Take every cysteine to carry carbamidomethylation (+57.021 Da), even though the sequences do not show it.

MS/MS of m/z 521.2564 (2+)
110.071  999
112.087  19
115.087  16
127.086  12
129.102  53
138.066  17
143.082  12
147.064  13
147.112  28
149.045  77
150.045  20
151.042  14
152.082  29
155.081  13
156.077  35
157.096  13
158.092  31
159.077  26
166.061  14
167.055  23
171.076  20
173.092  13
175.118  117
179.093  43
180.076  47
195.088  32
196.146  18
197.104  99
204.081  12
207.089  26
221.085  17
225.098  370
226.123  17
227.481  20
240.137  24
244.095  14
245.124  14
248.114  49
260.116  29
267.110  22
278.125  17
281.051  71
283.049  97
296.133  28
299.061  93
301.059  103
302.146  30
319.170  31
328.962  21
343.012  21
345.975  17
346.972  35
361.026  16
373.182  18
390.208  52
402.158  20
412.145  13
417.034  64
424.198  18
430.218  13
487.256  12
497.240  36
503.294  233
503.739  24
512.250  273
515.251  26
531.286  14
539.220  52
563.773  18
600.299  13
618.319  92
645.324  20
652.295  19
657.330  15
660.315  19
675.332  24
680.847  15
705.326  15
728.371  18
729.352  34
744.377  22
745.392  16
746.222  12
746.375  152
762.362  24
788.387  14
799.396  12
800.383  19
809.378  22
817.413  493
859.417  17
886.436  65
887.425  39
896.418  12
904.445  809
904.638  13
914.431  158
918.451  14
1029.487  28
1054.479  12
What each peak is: [(175.118, "y1"), (319.170, "y3"), (390.208, "y4"), (503.294, "y5"), (618.319, "y6"), (746.375, "y7"), (817.413, "y8"), (904.445, "y9"), (225.098, "b2"), (296.133, "b3"), (424.198, "b4"), (539.220, "b5"), (652.295, "b6"), (158.092, "y1-NH3"), (245.124, "y2-NH3"), (302.146, "y3-NH3"), (373.182, "y4-NH3"), (600.299, "y6-H2O"), (728.371, "y7-H2O"), (729.352, "y7-NH3"), (799.396, "y8-H2O"), (800.383, "y8-NH3"), (886.436, "y9-H2O"), (887.425, "y9-NH3"), (207.089, "b2-H2O"), (278.125, "b3-H2O"), (705.326, "b7-H2O"), (762.362, "b8-H2O"), (197.104, "a2"), (512.250, "precursor-H2O^2"), (159.077, "SA internal"), (402.158, "SAQD internal"), (110.071, "imm. H"), (112.087, "imm. R-NH3")]
Sequence: HSAQDLAGSR - almost certain, 99%
Precursor mass error: -1.6 ppm; Share of listed intensity explained: 69%; Bonds covered: 8 of 9; Source protein: Hydroxymethylglutaryl-CoA synthase, mitochondrial (HMGCS2, Q2KIE6); Species: Bos taurus; Residues whose order the peaks leave open: G8-S9

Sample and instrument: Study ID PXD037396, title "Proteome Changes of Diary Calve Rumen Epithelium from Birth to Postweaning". Species of origin: Bos taurus. Rumen epithelium ground in liquid nitrogen, lysed in urea buffer, reduced, alkylated, acetone precipitated, trypsin digested and C18 desalted. Label-free nanoLC-MS/MS on a C18 column with a Q Exactive HF, data-dependent top-40 HCD. Sample details: strain: Holstein; material: rumen epithelium. The digesting enzyme was trypsin. Acquisition details: instrument Q Exactive HF, fragmentation HCD.